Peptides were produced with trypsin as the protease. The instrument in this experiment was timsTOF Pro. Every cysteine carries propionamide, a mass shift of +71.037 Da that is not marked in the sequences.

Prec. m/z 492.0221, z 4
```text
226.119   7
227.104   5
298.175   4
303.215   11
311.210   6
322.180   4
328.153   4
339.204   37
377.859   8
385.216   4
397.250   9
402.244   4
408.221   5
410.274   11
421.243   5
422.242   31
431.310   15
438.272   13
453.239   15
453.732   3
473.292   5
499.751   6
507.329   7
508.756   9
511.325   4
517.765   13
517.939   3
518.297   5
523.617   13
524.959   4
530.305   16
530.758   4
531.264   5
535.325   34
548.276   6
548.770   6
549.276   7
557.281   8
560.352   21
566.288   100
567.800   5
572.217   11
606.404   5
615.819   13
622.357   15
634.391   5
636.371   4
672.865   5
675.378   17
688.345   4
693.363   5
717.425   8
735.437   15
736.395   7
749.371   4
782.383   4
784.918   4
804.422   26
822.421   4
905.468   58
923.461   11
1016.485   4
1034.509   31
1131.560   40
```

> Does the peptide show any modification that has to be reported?
Nope.

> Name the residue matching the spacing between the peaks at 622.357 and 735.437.
Between the peaks lies a gap of 113.080, matching leucine or isoleucine (L/I), for which the residue mass is 113.084.

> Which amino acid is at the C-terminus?
R (arginine).

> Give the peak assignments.
226.119 → PQ internal
227.104 → PE internal
298.175 → b3
303.215 → y2
328.153 → PET internal
339.204 → PQL internal
377.859 → y9^3
397.250 → b4
422.242 → PVPQ internal
431.310 → y3
438.272 → VPQL internal
453.239 → y7^2
508.756 → y8-H2O^2
517.765 → y8^2
523.617 → y13^3
535.325 → PVPQL internal
557.281 → y9-H2O^2
560.352 → y4
566.288 → y9^2
572.217 → PETED internal
615.819 → y10^2
622.357 → b6
634.391 → PVPQLV internal
675.378 → y5
717.425 → b7-H2O
735.437 → b7
736.395 → y12^2
784.918 → y13^2
804.422 → y6
905.468 → y7
1034.509 → y8
1131.560 → y9

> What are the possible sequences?
SLPVPQLVPETEDEKKR [99%]

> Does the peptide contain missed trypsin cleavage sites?
Cleavage did not occur after K15 and K16; the total is 2.

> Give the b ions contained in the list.
b3, b4, b6 and b7.

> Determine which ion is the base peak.
m/z 566.288 corresponds to y9^2, i.e. the last 9 residues (PETEDEKKR), charge 2+.

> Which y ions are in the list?
y2, y3, y4, y5, y6, y7, y8, y9, y10, y12 and y13.